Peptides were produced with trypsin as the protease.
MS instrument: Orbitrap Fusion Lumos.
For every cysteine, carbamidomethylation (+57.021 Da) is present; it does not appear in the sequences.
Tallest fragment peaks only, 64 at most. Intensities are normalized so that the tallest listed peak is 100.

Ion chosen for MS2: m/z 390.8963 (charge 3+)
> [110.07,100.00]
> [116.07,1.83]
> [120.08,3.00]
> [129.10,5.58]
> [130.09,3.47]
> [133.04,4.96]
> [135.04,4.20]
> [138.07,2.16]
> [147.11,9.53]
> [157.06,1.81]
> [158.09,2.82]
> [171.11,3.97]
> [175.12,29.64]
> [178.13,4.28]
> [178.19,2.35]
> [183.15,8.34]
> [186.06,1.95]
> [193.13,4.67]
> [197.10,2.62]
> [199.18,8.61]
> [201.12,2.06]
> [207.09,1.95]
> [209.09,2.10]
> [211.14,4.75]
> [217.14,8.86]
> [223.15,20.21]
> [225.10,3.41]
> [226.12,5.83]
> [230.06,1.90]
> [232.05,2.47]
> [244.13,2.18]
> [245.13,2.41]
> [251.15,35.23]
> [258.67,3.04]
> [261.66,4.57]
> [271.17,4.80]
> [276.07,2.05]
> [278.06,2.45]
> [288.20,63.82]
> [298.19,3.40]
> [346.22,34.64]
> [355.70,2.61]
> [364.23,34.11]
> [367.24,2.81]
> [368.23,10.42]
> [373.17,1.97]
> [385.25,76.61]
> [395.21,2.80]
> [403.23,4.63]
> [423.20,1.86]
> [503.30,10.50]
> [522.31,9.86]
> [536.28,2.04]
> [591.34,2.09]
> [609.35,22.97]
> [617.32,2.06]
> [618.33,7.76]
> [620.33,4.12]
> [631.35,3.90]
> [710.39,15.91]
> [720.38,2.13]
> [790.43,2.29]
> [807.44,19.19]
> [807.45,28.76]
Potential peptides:
1. HLIPTSHPIR | high, 99%
PTMs: none
Monoisotopic mass: 1169.6669 Da
Precursor mass error: +0.1 ppm
Bonds covered: 8 of 9
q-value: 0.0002
Observed mass: 1169.667 Da
Matched peaks: y1 at 175.12; y2 at 288.20; y3 at 385.25; y3++ at 193.13; y4 at 522.31; y4++ at 261.66; y5 at 609.35; y6 at 710.39; y6++ at 355.70; y7 at 807.45; b2 at 251.15; b3 at 364.23; y1-NH3 at 158.09; y2-NH3 at 271.17; y3-H2O at 367.24; y3-NH3 at 368.23; y5-H2O at 591.34; y7-NH3 at 790.43; b3-H2O at 346.22; b6-H2O at 631.35; a2 at 223.15; IP-CO internal at 183.15; SH-CO internal at 197.10; SH-H2O internal at 207.09; IP internal at 211.14; SH internal at 225.10; PTSH internal at 423.20; H immonium at 110.07